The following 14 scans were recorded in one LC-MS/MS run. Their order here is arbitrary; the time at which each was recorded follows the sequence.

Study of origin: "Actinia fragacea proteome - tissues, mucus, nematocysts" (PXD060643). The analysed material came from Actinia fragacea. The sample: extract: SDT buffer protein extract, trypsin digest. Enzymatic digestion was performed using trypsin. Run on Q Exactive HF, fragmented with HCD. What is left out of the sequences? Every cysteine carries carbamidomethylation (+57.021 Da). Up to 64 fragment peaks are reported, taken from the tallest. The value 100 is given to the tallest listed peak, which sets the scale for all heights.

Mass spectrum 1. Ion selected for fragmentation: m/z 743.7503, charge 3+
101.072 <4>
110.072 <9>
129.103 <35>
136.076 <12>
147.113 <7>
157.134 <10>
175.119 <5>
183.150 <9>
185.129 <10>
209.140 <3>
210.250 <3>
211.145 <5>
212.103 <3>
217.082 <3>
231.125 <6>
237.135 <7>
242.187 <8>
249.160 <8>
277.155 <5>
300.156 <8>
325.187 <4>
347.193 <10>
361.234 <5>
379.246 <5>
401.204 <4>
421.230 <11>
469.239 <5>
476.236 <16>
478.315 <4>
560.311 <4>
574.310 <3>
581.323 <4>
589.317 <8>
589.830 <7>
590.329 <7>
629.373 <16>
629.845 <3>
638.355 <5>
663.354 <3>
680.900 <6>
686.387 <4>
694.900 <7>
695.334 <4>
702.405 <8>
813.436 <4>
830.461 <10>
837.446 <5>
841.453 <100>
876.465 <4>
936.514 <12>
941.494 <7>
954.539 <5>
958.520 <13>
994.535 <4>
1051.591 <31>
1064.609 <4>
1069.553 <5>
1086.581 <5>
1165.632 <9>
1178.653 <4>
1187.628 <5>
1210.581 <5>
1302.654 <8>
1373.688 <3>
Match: LKHVETEVKNPLPDVQNIR
Probability: 99%
Fragment ions:
175.12,y1
629.37,y5
841.45,y7
421.23,y7²⁺
954.54,y8
1051.59,y9
1165.63,y10
876.47,y15²⁺
994.54,y17²⁺
663.35,y17³⁺
242.19,b2
379.25,b3
478.32,b4
837.45,b7
936.51,b8
1064.61,b9
1178.65,b10
589.83,b10²⁺
638.36,b11²⁺
694.90,b12²⁺
574.31,y10-H2O²⁺
361.23,b3-H2O
590.33,b5-NH3
581.32,b10-NH3²⁺
629.85,b11-NH3²⁺
686.39,b12-NH3²⁺
183.15,PL-CO internal
209.14,HV-CO internal
211.15,PL internal
212.10,NP internal
237.14,HV internal
325.19,NPL internal
101.07,Imm-Q
110.07,Imm-H
Likely interfering peptide: LADTQQQLIEAEK (2+, m/z 743.89): y1 147.11, b2 185.13, b3 300.16, y3 347.19, b4 401.20, y4 476.24, y5 589.32, y6 702.41, y7 830.46, y8 958.52, y9 1086.58, y10 1187.63, y11 1302.65, y12 1373.69
Retention time: 33.4 min

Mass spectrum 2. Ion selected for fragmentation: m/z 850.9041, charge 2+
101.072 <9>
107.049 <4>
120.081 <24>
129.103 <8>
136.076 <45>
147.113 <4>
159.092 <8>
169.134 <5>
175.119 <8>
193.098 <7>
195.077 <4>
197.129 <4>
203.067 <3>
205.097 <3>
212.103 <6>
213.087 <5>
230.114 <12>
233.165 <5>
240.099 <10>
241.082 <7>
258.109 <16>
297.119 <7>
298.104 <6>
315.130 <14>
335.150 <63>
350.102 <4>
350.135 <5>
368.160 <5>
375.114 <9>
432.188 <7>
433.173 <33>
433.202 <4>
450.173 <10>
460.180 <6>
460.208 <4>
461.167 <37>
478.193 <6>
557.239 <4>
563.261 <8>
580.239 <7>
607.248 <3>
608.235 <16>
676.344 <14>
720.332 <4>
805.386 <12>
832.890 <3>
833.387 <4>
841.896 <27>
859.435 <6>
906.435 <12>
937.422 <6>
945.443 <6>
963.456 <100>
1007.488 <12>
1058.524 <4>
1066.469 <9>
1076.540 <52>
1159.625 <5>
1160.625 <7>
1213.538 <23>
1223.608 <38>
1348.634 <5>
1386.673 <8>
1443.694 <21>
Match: QEGYFLGTELIDCR
Probability: 99%
Fragment ions:
175.12,y1
335.15,y2
450.17,y3
563.26,y4
676.34,y5
805.39,y6
906.44,y7
963.46,y8
1076.54,y9
1223.61,y10
1386.67,y11
1443.69,y12
258.11,b2
315.13,b3
478.19,b4
945.44,y8-H2O
1058.52,y9-H2O
240.10,b2-H2O
241.08,b2-NH3
297.12,b3-H2O
298.10,b3-NH3
460.18,b4-H2O
461.17,b4-NH3
607.25,b5-H2O
608.24,b5-NH3
720.33,b6-H2O
1348.63,b12-H2O
101.07,a1
230.11,a2
841.90,precursor-H2O²⁺
350.14,EGY internal
368.16,GYF internal
120.08,Imm-F
136.08,Imm-Y
Retention time: 64.4 min

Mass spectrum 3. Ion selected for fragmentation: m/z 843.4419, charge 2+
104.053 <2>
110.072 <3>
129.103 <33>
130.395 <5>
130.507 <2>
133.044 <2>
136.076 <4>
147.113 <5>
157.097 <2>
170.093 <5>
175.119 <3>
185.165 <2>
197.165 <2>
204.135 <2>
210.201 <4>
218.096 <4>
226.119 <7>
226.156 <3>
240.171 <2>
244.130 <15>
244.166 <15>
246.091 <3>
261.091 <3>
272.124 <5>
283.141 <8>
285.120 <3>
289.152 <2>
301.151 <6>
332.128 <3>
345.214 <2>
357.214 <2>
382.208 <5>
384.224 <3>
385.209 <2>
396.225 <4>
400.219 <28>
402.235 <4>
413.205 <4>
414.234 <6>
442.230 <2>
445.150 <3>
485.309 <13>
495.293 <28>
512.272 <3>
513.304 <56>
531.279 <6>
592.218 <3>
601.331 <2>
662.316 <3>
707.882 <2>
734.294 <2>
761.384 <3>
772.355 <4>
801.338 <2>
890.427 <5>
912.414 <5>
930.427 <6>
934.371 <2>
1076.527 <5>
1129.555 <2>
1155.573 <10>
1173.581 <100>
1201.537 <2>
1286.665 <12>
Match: VGDKLPSVEVMEGTPK
Probability: 99%
Fragment ions:
147.11,y1
244.17,y2
345.21,y3
402.24,y4
531.28,y5
662.32,y6
761.38,y7
890.43,y8
1076.53,y10
1173.58,y11
1286.67,y12
707.88,y13²⁺
157.10,b2
272.12,b3
400.22,b4
513.30,b5
226.16,y2-H2O
384.22,y4-H2O
385.21,y4-NH3
1155.57,y11-H2O
382.21,b4-H2O
495.29,b5-H2O
129.10,a2
244.13,a3
485.31,a5
261.09,ME internal
301.15,GDK internal
357.21,DKL internal
413.21,PSVE internal
414.23,GDKL internal
512.27,PSVEV internal
104.05,Imm-M
Retention time: 40.7 min

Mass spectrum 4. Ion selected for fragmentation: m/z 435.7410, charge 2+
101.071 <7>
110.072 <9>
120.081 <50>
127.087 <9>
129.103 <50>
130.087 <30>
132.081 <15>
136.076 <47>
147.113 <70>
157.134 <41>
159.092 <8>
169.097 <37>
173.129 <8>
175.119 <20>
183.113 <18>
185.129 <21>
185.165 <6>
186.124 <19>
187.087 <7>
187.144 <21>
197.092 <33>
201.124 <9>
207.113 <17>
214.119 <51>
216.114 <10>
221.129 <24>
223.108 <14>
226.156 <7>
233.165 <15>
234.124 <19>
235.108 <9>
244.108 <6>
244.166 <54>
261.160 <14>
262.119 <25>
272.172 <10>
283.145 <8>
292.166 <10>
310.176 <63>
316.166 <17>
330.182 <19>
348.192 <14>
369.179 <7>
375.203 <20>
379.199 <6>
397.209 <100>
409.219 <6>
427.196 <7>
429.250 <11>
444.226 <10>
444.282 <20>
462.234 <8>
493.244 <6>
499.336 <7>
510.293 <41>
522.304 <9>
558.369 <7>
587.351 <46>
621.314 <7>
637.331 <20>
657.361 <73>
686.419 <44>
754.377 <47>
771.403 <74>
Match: VNFLSYK
Probability: 99%
Fragment ions:
147.11,y1
310.18,y2
397.21,y3
510.29,y4
657.36,y5
771.40,y6
214.12,b2
129.10,y1-H2O
130.09,y1-NH3
292.17,y2-H2O
379.20,y3-H2O
754.38,y6-NH3
197.09,b2-NH3
186.12,a2
173.13,LS-CO internal
183.11,LS-H2O internal
201.12,LS internal
233.17,FL-CO internal
234.12,NF-CO internal
261.16,FL internal
262.12,NF internal
330.18,FLS-H2O internal
348.19,FLS internal
375.20,NFL internal
462.23,NFLS internal
120.08,Imm-F
136.08,Imm-Y
Retention time: 39.0 min

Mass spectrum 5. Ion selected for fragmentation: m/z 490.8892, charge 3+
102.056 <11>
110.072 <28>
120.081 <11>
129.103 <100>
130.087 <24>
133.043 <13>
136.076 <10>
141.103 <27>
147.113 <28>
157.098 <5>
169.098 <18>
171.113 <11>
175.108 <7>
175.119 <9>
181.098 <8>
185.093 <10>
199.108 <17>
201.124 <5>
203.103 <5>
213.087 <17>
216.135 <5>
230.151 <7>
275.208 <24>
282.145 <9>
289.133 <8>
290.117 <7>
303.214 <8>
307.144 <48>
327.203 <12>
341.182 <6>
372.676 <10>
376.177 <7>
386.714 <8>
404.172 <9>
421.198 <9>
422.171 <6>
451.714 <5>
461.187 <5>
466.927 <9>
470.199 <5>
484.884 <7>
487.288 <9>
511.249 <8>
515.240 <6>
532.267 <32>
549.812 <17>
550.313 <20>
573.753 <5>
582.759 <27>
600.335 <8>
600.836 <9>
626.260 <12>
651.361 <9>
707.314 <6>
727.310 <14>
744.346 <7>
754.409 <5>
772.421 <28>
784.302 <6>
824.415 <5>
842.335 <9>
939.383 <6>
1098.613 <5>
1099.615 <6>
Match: RCSKPDTGFDCK
Probability: 99%
Fragment ions:
147.11,y1
307.14,y2
422.17,y3
626.26,y5
727.31,y6
842.34,y7
939.38,y8
470.20,y8²⁺
404.17,b3
532.27,b4
744.35,b6
372.68,b6²⁺
451.71,b8²⁺
582.76,b10²⁺
129.10,y1-H2O
130.09,y1-NH3
289.13,y2-H2O
290.12,y2-NH3
515.24,b4-NH3
573.75,b10-H2O²⁺
376.18,a3
484.88,precursor-H2O³⁺
341.18,KPD internal
120.08,Imm-F
133.04,Imm-C(cam)
Retention time: 8.8 min

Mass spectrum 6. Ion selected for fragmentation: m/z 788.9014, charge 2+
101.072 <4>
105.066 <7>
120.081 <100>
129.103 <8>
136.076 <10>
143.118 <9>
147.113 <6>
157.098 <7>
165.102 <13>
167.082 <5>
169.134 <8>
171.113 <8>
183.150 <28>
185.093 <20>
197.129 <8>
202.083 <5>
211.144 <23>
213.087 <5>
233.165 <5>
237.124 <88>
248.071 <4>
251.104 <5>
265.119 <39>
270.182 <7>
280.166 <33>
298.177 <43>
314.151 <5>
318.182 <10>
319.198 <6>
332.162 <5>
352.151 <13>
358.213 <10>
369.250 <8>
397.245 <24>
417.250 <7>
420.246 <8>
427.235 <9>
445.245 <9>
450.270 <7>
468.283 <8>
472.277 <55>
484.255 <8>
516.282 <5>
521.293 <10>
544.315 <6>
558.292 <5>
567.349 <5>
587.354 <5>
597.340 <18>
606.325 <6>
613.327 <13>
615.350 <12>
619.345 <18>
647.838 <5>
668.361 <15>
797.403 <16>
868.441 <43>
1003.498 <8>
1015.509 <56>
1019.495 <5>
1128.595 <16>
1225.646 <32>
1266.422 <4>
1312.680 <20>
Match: TYSPLFAEFTTTAK
Probability: 99%
Fragment ions:
147.11,y1
319.20,y3
420.25,y4
521.29,y5
668.36,y6
797.40,y7
868.44,y8
1015.51,y9
1128.60,y10
1225.65,y11
613.33,y11²⁺
1312.68,y12
265.12,b2
352.15,b3
129.10,y1-H2O
647.84,y12-H2O²⁺
237.12,a2
157.10,SP-CO internal
167.08,SP-H2O internal
183.15,PL-CO internal
185.09,SP internal
211.14,PL internal
251.10,YS internal
280.17,SPL-H2O internal
298.18,SPL internal
358.21,PLF internal
445.25,SPLF internal
558.29,PLFAE internal
120.08,Imm-F
136.08,Imm-Y
Retention time: 63.8 min

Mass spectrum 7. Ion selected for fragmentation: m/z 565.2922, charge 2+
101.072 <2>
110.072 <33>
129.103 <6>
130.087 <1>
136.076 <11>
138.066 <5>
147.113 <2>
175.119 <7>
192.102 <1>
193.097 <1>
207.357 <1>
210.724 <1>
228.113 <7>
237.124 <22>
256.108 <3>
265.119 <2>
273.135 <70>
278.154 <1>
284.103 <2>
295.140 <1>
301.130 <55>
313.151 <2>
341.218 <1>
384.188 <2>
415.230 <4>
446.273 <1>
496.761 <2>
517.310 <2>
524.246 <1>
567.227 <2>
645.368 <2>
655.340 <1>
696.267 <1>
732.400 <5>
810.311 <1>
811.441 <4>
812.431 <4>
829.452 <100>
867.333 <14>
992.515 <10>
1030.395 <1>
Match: HYPSQASALR
Probability: 99%
Fragment ions:
175.12,y1
446.27,y4
517.31,y5
645.37,y6
732.40,y7
829.45,y8
415.23,y8²⁺
992.52,y9
496.76,y9²⁺
301.13,b2
811.44,y8-H2O
812.43,y8-NH3
273.14,a2
295.14,PSQ-H2O internal
313.15,PSQ internal
384.19,PSQA internal
101.07,Imm-Q
110.07,Imm-H
136.08,Imm-Y
Retention time: 13.5 min

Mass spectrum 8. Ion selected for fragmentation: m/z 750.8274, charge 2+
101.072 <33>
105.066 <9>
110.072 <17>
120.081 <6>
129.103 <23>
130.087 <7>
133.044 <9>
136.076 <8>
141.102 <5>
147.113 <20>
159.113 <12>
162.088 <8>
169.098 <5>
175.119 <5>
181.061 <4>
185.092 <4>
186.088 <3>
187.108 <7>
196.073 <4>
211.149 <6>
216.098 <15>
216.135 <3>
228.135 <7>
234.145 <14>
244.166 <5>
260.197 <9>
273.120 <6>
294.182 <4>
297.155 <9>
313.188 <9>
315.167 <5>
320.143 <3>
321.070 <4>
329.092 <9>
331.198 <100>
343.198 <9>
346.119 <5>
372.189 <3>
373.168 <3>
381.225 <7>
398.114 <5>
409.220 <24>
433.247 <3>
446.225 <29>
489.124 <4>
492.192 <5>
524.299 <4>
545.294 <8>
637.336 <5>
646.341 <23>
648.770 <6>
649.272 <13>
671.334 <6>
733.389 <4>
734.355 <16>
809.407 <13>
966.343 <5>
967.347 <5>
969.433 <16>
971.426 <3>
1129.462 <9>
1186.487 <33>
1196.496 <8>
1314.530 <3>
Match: VSQGCCYTVDPSK
Probability: 99%
Fragment ions:
147.11,y1
234.15,y2
331.20,y3
446.23,y4
545.29,y5
646.34,y6
809.41,y7
969.43,y8
1129.46,y9
1186.49,y10
187.11,b2
315.17,b3
372.19,b4
129.10,y1-H2O
130.09,y1-NH3
216.14,y2-H2O
313.19,y3-H2O
648.77,y11-H2O²⁺
169.10,b2-H2O
297.16,b3-H2O
159.11,a2
185.09,PS internal
186.09,QG internal
216.10,SQ internal
273.12,SQG internal
321.07,CC internal
346.12,QGC internal
101.07,Imm-Q
133.04,Imm-C(cam)
136.08,Imm-Y
Retention time: 21.8 min

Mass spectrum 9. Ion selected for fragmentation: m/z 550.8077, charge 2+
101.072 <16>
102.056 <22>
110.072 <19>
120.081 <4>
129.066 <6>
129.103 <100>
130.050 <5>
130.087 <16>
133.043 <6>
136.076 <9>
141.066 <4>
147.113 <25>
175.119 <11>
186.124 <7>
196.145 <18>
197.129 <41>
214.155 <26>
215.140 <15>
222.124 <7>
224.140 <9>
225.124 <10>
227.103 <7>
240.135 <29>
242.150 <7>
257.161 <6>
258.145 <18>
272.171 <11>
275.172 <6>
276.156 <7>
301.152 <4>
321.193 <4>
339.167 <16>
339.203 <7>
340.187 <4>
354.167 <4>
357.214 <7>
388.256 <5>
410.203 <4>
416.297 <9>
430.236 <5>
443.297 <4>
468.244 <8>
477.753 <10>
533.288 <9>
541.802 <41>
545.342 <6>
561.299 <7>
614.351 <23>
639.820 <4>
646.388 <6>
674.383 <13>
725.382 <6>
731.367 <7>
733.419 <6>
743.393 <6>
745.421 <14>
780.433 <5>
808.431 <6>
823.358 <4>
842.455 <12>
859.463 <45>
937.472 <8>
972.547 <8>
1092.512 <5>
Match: QLNALREEK
Probability: 99%
Fragment ions:
147.11,y1
276.16,y2
561.30,y4
674.38,y5
745.42,y6
859.46,y7
430.24,y7²⁺
972.55,y8
242.15,b2
477.75,b8²⁺
129.10,y1-H2O
130.09,y1-NH3
258.15,y2-H2O
224.14,b2-H2O
225.12,b2-NH3
339.17,b3-NH3
410.20,b4-NH3
808.43,b7-NH3
937.47,b8-NH3
101.07,a1
214.16,a2
541.80,precursor-H2O²⁺
102.06,Imm-E
Retention time: 12.4 min

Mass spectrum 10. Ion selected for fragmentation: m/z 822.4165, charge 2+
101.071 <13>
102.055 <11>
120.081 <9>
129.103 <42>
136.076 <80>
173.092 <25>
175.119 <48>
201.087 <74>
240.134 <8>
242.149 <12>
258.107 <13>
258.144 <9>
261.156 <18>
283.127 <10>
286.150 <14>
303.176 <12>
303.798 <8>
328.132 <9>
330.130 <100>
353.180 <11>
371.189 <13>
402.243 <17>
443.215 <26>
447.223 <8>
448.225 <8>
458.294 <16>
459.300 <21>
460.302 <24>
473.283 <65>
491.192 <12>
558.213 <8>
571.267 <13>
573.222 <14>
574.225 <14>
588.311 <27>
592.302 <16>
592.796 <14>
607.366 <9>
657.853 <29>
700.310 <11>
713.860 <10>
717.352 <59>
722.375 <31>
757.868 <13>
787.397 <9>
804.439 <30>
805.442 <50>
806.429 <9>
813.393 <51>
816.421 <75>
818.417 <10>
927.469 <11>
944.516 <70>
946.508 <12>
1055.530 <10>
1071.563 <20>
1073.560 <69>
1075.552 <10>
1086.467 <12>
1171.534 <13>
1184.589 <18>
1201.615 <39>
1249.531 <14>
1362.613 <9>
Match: AEELQEKVEDAVQR
Probability: 99%
Fragment ions:
175.12,y1
303.18,y2
402.24,y3
473.28,y4
588.31,y5
717.35,y6
816.42,y7
944.52,y8
1073.56,y9
1201.62,y10
657.85,y11²⁺
722.38,y12²⁺
201.09,b2
330.13,b3
443.22,b4
571.27,b5
700.31,b6
927.47,b8
1171.53,b10
286.15,y2-NH3
1184.59,y10-NH3
592.30,y10-H2O²⁺
592.80,y10-NH3²⁺
713.86,y12-NH3²⁺
173.09,a2
240.13,EK-H2O internal
242.15,LQ internal
258.11,QE internal
258.14,EK internal
353.18,ELQ-H2O internal
371.19,ELQ internal
101.07,Imm-Q
102.06,Imm-E
Retention time: 34.7 min

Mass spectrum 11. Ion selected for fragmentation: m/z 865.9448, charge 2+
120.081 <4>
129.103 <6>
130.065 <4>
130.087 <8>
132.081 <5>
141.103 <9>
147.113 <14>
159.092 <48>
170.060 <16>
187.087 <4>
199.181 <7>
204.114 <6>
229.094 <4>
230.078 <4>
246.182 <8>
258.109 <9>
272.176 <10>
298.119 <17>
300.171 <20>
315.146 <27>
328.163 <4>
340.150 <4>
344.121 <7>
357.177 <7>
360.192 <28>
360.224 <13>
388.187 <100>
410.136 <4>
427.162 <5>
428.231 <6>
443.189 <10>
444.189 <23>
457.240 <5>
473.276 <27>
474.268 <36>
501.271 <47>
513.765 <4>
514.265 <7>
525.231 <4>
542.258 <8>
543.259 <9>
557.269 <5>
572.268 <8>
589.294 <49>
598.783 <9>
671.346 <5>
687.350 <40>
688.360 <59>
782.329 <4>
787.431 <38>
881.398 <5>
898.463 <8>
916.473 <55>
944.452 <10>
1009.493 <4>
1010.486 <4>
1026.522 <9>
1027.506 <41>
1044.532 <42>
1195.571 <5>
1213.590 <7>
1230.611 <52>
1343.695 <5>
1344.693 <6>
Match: (pyro)-QYIIWQEVVDNNVK
Probability: 99%
Fragment ions:
147.11,y1
246.18,y2
360.22,y3
474.27,y4
589.29,y5
688.36,y6
787.43,y7
916.47,y8
1044.53,y9
1230.61,y10
1343.70,y11
388.19,b3
501.27,b4
687.35,b5
944.45,b7
129.10,y1-H2O
130.09,y1-NH3
457.24,y4-NH3
572.27,y5-NH3
898.46,y8-H2O
1026.52,y9-H2O
1027.51,y9-NH3
513.77,y9-H2O²⁺
1213.59,y10-NH3
360.19,a3
473.28,a4
229.09,NN internal
230.08,DN internal
258.11,QE internal
272.18,IW-CO internal
300.17,IW internal
315.15,WQ internal
328.16,NNV internal
344.12,DNN internal
357.18,QEV internal
428.23,IWQ internal
443.19,VDNN internal
444.19,WQE internal
543.26,WQEV internal
557.27,IWQE internal
159.09,Imm-W
1344.69,y11 M+1
Retention time: 76.6 min

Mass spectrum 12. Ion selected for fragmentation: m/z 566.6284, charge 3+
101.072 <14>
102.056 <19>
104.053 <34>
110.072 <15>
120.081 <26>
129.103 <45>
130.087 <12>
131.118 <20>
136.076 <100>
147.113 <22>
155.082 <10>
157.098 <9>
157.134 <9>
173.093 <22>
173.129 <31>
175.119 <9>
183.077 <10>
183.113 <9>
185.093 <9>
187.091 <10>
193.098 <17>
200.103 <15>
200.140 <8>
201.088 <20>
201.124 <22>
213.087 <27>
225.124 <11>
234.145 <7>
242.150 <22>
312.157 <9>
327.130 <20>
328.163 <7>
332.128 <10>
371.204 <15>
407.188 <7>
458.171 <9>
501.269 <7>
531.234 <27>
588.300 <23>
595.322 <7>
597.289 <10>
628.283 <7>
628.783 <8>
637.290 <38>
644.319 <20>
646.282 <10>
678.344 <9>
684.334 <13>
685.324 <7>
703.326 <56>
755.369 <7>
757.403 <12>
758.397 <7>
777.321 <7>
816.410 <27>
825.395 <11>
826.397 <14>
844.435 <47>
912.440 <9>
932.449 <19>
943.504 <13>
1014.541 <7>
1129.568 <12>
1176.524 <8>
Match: IQAQQDAVSLICHSK
Probability: 99%
Fragment ions:
147.11,y1
234.15,y2
371.20,y3
531.23,y4
644.32,y5
757.40,y6
844.44,y7
943.50,y8
1014.54,y9
1129.57,y10
242.15,b2
684.33,b6
755.37,b7
129.10,y1-H2O
130.09,y1-NH3
225.12,b2-NH3
328.16,QAQ internal
101.07,Imm-Q
110.07,Imm-H
Retention time: 36.0 min

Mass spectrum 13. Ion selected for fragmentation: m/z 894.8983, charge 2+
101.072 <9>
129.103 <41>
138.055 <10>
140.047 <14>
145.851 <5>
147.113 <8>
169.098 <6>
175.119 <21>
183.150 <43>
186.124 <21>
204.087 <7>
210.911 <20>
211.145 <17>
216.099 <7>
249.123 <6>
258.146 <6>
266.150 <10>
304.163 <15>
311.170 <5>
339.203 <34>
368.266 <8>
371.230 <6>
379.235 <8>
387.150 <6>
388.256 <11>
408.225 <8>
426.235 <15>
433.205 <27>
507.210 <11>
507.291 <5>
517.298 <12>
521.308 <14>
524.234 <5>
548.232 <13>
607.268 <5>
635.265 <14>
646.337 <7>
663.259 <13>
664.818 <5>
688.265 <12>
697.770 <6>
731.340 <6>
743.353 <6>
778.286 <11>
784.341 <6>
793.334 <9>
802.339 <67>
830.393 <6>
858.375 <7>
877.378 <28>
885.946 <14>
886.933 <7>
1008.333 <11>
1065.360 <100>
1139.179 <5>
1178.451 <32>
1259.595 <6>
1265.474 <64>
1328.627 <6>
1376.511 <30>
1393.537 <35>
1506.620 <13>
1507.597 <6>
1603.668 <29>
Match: GKPIQSIGDDDDDEER
Probability: 99%
Fragment ions:
175.12,y1
304.16,y2
433.21,y3
548.23,y4
663.26,y5
778.29,y6
1008.33,y8
1065.36,y9
1178.45,y10
1265.47,y11
1393.54,y12
1506.62,y13
1603.67,y14
802.34,y14²⁺
186.12,b2
1376.51,y12-NH3
688.27,y12-H2O²⁺
793.33,y14-H2O²⁺
169.10,b2-NH3
266.15,b3-NH3
379.24,b4-NH3
507.29,b5-NH3
183.15,PI-CO internal
211.15,PI internal
216.10,QS internal
258.15,SIG internal
339.20,PIQ internal
426.24,PIQS internal
101.07,Imm-Q
Retention time: 18.9 min

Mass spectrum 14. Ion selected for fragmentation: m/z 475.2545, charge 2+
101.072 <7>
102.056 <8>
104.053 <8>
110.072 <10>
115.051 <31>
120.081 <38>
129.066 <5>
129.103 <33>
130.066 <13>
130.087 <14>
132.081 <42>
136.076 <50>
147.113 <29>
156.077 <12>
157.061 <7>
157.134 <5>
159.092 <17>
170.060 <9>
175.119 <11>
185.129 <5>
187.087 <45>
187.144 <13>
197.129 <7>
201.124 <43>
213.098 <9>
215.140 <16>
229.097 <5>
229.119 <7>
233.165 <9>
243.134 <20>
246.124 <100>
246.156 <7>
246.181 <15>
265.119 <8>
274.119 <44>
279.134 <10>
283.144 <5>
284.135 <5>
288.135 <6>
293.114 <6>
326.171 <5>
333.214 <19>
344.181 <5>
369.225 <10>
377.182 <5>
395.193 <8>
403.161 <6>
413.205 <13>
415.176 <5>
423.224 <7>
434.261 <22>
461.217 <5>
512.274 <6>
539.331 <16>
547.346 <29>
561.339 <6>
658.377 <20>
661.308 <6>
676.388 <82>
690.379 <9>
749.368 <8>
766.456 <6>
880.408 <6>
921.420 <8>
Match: SWELTSVK
Probability: 99%
Fragment ions:
147.11,y1
246.18,y2
333.21,y3
434.26,y4
547.35,y5
676.39,y6
274.12,b2
403.16,b3
129.10,y1-H2O
130.09,y1-NH3
658.38,y6-H2O
423.22,y7-NH3²⁺
246.12,a2
326.17,ELT-H2O internal
344.18,ELT internal
102.06,Imm-E
159.09,Imm-W
Retention time: 36.7 min